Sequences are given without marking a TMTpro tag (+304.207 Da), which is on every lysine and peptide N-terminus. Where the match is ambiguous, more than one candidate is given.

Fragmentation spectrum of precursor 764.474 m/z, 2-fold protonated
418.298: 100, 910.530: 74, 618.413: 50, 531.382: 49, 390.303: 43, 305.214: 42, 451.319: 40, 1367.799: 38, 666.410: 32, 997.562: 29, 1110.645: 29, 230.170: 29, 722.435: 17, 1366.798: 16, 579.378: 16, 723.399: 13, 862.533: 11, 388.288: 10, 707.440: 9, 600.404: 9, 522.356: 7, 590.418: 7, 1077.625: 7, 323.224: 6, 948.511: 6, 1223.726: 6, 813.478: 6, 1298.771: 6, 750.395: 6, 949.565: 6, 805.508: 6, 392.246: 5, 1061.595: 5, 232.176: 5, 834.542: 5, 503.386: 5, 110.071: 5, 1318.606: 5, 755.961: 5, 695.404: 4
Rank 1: ILSPFSQK
Assignment confidence: 99%
PTMs: only the fixed ones
Elemental formula: C59[13C]14H120N12[15N]4O18
Share of listed intensity explained: 73%
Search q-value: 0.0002
Protein's organism: Mus musculus
Stretches of unproven order: none
Fragment ions: 305.214 -> cleaved tag, 390.303 -> a1, 418.298 -> b1, 451.319 -> y1, 503.386 -> a2, 531.382 -> b2, 579.378 -> y2, 590.418 -> a3, 600.404 -> b3-H2O, 618.413 -> b3, 666.410 -> y3, 755.961 -> p-NH3++, 813.478 -> y4, 834.542 -> a5, 862.533 -> b5, 910.530 -> y5, 949.565 -> b6, 997.562 -> y6, 1077.625 -> b7, 1110.645 -> y7

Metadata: In terms of species, the sample is from Mus musculus. Experimental condition: strain: C57BL/6J; genotype: wild type; mixed in run: ages 6, 15, 24 and 30 months. The enzyme used for digestion was trypsin. The mass spectrometer was Orbitrap Fusion Lumos.